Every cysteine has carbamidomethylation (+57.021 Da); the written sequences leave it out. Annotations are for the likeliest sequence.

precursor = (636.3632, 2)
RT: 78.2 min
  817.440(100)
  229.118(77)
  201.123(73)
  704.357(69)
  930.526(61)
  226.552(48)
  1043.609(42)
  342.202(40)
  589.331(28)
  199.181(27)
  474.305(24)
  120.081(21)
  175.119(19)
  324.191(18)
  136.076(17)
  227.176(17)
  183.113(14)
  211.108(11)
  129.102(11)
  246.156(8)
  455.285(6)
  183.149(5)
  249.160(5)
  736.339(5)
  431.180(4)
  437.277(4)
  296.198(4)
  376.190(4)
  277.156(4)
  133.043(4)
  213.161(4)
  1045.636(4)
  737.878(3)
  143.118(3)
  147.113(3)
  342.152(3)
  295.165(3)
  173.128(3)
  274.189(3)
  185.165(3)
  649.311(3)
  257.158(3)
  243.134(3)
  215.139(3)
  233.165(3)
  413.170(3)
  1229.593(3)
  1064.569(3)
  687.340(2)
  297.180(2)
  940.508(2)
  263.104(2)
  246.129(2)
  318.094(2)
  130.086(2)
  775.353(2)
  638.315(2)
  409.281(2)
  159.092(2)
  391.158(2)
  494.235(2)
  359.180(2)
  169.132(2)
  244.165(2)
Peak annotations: y1 +R = 175.119, y2 +V = 274.189, y4 +SI = 474.305, y5 +D = 589.331, y5 2+ = 295.165, y6 +D = 704.357, y7 +I = 817.440, y8 +L = 930.526, y9 +L = 1043.609, b2 +EV = 229.118, b3 +L = 342.202, b4 +L = 455.285, y2-NH3 = 257.158, b2-H2O = 211.108, b3-H2O = 324.191, b4-H2O = 437.277, a2 = 201.123, int VL-CO = 185.165, int LL-CO = 199.181, int VL = 213.161, int LL = 227.176, int DDS = 318.094, int IDDS = 431.180
Likeliest peptide: EVLLIDDSIVR (high, 99%)
Modified residues: none; Calculated mass: 1270.7133 Da; Mass error: -1.1 ppm; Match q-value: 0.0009; Protein: Amidophosphoribosyltransferase (purF, H9UES0); Position in protein: 331-341; Observed mass: 1270.712 Da

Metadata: Sample species: Fervidobacterium pennivorans DSM 9078. The protease used was trypsin. The mass spectrometer was Orbitrap Exploris 480.